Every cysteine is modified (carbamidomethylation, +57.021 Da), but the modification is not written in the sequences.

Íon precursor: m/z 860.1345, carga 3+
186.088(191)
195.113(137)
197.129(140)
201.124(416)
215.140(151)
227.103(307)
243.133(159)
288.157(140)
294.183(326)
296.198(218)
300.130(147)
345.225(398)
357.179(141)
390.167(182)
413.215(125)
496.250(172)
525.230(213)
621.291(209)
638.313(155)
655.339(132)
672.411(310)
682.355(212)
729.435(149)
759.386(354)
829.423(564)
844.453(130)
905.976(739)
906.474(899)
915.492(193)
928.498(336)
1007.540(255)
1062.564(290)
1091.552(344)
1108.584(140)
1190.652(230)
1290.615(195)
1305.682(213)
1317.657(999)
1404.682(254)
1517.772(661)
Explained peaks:
ion	m/z
a2	215.140
b2	243.133
internal PPV	294.183
internal NAN	300.130
y3	345.225
b3	357.179
internal NANL	413.215
b5-NH3	525.230
internal PPVPDD	621.291
b6-NH3	638.313
b6	655.339
y6	672.411
y13++	759.386
y16++	905.976
y16++ M+1	906.474
y8	915.492
y9	1062.564
b20-H2O++	1108.584
y10	1190.652
y11	1305.682
y13	1517.772
Top candidate: IENANLIPPVPDDKFQDLVDAVR
Conf.: near certain, 99%
Also possible: nothing close
Modified residues: none
Elemental formula: C115H184N30O37
Theoretical neutral mass: 2577.3439 Da
Explained intensity: 54%
Taxon: Cavia porcellus
Precursor neutral mass: 2577.382 Da

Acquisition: Species in the dataset: Rattus norvegicus and Cavia porcellus. Experimental condition: run type: fraction series; material: cochlea (whole tissue); health: healthy; extract: SDS-PAGE in-gel trypsin digest; fraction: gel slice 2. Proteolytic enzyme: trypsin. The mass spectrometer used was Q Exactive, with HCD as the fragmentation method.